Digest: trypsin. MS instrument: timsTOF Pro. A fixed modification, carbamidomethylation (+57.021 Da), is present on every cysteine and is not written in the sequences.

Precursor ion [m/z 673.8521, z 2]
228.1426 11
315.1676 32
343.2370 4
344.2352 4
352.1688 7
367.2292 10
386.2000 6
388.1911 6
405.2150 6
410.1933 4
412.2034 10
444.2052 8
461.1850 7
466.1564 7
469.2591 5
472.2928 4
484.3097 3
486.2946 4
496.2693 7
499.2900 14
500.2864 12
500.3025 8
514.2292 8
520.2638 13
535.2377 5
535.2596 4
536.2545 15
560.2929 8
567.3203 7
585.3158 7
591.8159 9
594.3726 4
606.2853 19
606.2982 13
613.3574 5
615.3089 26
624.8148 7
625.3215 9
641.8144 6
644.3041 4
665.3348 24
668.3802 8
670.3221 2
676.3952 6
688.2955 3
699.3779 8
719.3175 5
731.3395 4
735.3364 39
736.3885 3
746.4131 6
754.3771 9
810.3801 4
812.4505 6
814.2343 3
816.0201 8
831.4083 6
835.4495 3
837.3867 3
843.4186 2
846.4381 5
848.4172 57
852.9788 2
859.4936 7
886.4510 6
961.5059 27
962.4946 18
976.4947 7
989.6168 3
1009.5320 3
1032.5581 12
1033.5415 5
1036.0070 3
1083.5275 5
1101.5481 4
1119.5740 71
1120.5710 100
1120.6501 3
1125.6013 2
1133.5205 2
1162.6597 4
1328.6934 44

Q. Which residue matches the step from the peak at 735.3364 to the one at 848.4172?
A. Peak-to-peak difference 113.0808; matches leucine or isoleucine (L/I), residue mass 113.0841.

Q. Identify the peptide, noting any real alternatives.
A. VQSALLEAMQEK (0.99)

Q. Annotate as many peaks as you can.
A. b3 at 315.1676, b4 at 386.2000, b5 at 499.2900, y4 at 535.2596, y10++ at 560.2929, b6-H2O at 594.3726, y5 at 606.2853, y11-H2O++ at 615.3089, precursor-NH3++ at 665.3348, y6 at 735.3364, b8 at 812.4505, y7 at 848.4172, y8 at 961.5059, y9 at 1032.5581, y10-H2O at 1101.5481, y10 at 1119.5740

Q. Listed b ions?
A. b3, b4, b5 and b8.